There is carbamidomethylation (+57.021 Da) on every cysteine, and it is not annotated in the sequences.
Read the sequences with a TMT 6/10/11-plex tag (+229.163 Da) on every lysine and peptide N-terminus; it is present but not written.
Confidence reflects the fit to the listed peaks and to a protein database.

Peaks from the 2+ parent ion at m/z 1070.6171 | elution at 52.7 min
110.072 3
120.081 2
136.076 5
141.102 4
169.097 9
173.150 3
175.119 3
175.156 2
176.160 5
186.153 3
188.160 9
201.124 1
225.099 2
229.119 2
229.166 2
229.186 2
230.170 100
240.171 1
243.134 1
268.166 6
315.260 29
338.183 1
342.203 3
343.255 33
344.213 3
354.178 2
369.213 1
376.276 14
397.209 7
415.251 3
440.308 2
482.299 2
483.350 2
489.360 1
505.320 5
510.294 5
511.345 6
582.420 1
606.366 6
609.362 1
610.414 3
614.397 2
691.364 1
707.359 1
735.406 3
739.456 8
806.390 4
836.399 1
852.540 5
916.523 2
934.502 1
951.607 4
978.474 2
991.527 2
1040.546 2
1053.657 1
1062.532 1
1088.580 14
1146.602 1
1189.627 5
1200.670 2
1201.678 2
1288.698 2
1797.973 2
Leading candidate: IPAVELVTPGAQETEK - firm, 99%
Mods: only the fixed ones; Precursor mass error: +0.2 ppm; Cleavages seen: 14 of 15; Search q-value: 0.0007; Source protein: Periaxin (Prx, O55103); Species: Mus musculus; Observed mass: 2139.220 Da; Stretches of unproven order: A11-Q12
Peak assignments:
tag ion 230.17
int(PAV) 268.17
a1+ 315.26
int(VEL) 342.20
b1+ 343.26
int(PGAQ) 354.18
y1+ 376.28
int(PAVE) 397.21
b2+ 440.31
a3+ 483.35
y2+ 505.32
int(PAVEL) 510.29
b3+ 511.35
a4+ 582.42
y3+ 606.37
int(PAVELV) 609.36
b4+ 610.41
y4+ 735.41
b5+ 739.46
b6+ 852.54
y6+ 934.50
b7+ 951.61
y7+ 991.53
y8+ 1088.58
y9+ 1189.63
y10+ 1288.70
y15+ 1797.97

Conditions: Sample species: Mus musculus. Sample details: strain: C57BL/6 background; material: tibialis anterior muscle; health: mixed: healthy and Duchenne muscular dystrophy models; multiplexed genotypes: wild type, mdx, mdx52 (3 mice each); fraction: IEF fraction 39. The peptides result from digestion with trypsin. The instrument was Q Exactive, and the fragmentation method was HCD.